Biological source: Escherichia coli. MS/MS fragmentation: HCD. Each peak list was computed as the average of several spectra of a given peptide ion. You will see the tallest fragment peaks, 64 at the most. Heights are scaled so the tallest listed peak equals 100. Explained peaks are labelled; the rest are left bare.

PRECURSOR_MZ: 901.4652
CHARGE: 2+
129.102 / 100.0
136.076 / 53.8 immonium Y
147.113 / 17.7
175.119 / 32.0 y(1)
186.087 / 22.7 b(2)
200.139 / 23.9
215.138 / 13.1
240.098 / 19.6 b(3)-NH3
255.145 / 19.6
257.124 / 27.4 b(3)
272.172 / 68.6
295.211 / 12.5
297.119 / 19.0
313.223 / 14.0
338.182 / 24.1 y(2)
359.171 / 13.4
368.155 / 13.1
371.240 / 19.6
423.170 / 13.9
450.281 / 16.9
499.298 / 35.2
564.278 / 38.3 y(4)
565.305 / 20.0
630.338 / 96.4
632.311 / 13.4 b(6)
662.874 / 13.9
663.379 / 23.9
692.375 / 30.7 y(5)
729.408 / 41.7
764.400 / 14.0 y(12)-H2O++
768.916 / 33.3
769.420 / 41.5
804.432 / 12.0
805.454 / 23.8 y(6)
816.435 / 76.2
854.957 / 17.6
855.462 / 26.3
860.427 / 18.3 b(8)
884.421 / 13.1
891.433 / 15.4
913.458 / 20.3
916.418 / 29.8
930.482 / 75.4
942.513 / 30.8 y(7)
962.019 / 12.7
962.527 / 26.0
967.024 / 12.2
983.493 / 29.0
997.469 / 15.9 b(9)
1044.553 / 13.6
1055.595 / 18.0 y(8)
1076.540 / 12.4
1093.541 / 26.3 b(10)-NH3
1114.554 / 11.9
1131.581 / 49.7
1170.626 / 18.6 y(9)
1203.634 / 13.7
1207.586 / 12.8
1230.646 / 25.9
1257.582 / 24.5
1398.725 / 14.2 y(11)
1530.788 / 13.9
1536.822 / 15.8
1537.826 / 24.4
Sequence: ANAFDIDLHIKPEYR [0.99]
Modified residues: none
Molecular formula: C82H124N22O24
Theoretical neutral mass: 1800.9159 Da
Explained intensity: 26%
Backbone bonds with an ion: 11 of 14
Protein: Lipophilic envelope-spanning tunnel protein B (letB, P76272)